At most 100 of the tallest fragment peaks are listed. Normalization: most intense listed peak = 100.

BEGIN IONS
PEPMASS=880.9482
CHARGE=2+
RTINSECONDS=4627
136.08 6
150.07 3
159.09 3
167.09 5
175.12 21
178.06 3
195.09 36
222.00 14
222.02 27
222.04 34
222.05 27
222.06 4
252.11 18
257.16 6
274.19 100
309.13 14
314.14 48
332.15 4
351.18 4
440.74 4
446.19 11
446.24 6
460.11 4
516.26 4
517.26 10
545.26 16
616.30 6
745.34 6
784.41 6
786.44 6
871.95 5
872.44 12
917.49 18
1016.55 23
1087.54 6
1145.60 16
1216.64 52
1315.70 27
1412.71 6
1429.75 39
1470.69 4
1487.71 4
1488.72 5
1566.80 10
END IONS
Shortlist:
* HGHNVAEVMNLIGDVR (99%)
Modifications: none | Formula: C74H121N25O23S | Share of listed intensity explained: 79% | Bonds covered: 11 of 15 | Taxon: Cajanus cajan | Order not fixed by the main ion series: H1-G2, N10-I12, G13-D14
Assigned peaks: a_2 = 167.09 | y_1 = 175.12 | b_2 = 195.09 | internal-HN = 252.11 | y_2-NH3 = 257.16 | y_2 = 274.19 | internal-GHN = 309.13 | b_3-H2O = 314.14 | b_3 = 332.15 | internal-HNV = 351.18 | b_4 = 446.19 | y_4 = 446.24 | a_5 = 517.26 | b_5 = 545.26 | b_6 = 616.30 | b_7 = 745.34 | y_7 = 786.44 | p-H2O^2 = 871.95 | p-NH3^2 = 872.44 | y_8 = 917.49 | y_9 = 1016.55 | y_10 = 1145.60 | y_11 = 1216.64 | y_12 = 1315.70 | y_13-NH3 = 1412.71 | y_13 = 1429.75 | b_14-NH3 = 1470.69 | b_14 = 1487.71 | b_14 isotope = 1488.72 | y_14 = 1566.80

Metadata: Sample species: Cajanus cajan. The sample: material: leaf. Protease: trypsin. Acquired on Q Exactive HF.